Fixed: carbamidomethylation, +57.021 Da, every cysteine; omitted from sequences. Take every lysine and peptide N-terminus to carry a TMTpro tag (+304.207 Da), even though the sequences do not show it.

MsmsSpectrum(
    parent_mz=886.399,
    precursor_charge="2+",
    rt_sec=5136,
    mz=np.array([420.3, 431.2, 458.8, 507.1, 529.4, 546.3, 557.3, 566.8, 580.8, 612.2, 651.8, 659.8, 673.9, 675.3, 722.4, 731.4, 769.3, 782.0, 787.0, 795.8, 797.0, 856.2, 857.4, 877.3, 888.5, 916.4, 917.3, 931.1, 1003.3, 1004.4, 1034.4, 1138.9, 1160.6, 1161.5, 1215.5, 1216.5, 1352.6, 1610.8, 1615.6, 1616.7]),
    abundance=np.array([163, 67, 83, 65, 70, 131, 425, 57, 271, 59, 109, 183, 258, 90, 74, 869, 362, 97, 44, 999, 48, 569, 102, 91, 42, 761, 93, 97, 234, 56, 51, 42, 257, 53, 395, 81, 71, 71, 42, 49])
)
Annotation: 420.3 -> b1, 458.8 -> b5^2+, 529.4 -> a2, 557.3 -> b2, 580.8 -> b7^2+, 612.2 -> y4, 673.9 -> b8^2+, 722.4 -> b9-H2O^2+, 731.4 -> b9^2+, 769.3 -> b4, 795.8 -> b10^2+, 856.2 -> y6, 857.4 -> y6 isotope, 877.3 -> prec-H2O^2+, 888.5 -> a5, 916.4 -> b5, 917.3 -> b5 isotope, 1003.3 -> y7, 1004.4 -> y7 isotope, 1160.6 -> b7, 1161.5 -> b7 isotope, 1215.5 -> y9, 1216.5 -> y9 isotope, 1352.6 -> y10
Best candidate: DHPDFPFWDEY
Estimated confidence: secure
Next best: nothing close
Formula: C79[13C]7H107N15[15N]2O24
Theoretical neutral mass: 1770.7850 Da
Share of listed intensity explained: 84%
Bond coverage: 8 of 10
Species: Mus musculus
Measured neutral mass: 1770.783 Da

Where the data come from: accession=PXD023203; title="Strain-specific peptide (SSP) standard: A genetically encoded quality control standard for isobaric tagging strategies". The material is from Mus musculus. Conditions of this sample: material: liver; mixed channels: liver from 8 mouse strains (129S1/SvImJ, A/J, C57BL/6J, CAST/EiJ, NOD/ShiLtJ, NZO/HlLtJ, PWK/PhJ, WSB/EiJ). Digest: trypsin. Acquisition details: instrument Orbitrap Eclipse, fragmentation CID. Low-resolution MS/MS; allow 0.5 m/z on fragment masses.